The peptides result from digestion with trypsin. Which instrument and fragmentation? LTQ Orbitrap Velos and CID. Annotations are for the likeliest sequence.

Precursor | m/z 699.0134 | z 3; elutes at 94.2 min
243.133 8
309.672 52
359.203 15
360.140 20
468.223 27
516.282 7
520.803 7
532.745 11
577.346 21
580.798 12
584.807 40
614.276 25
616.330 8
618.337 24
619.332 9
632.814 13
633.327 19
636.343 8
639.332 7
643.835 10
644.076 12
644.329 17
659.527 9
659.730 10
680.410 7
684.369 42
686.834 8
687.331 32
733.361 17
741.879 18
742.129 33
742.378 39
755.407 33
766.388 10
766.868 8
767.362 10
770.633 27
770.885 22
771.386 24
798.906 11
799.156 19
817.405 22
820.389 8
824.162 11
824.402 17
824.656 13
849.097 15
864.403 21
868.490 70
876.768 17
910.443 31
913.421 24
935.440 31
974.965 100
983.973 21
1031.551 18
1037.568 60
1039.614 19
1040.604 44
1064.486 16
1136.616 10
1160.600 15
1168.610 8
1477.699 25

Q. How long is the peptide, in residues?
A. 17 residues in total.

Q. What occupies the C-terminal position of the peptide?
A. K (lysine).

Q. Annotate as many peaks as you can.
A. 618.337 [y4] | 309.672 [y4++] | 733.361 [y5 +D] | 864.403 [y6 +M] | 935.440 [y7 +A] | 468.223 [y7++] | 1064.486 [y8 +E] | 532.745 [y8++] | 614.276 [y9++ +Y] | 820.389 [y13++] | 913.421 [y15++ +GE] | 684.369 [b6] | 755.407 [b7 +A] | 868.490 [b8 +L] | 1031.551 [b9 +Y] | 516.282 [b9++] | 1160.600 [b10 +E] | 580.798 [b10++] | 1477.699 [b13 +AMD] | 817.405 [b14++ +R] | 910.443 [b15++ +W] | 974.965 [b16++ +E] | 243.133 [internal-EL]

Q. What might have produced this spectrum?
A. LRGELDALYEAMDRWEK
How sure: secure

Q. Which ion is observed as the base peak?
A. The peak at m/z 974.965 is b16++: the first 16 residues (LRGELDALYEAMDRWE), charge 2+.

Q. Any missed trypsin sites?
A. Cleavage did not occur after R2 and R14; the total is 2.

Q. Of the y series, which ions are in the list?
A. y4, y5, y6, y7, y8, y9, y13 and y15.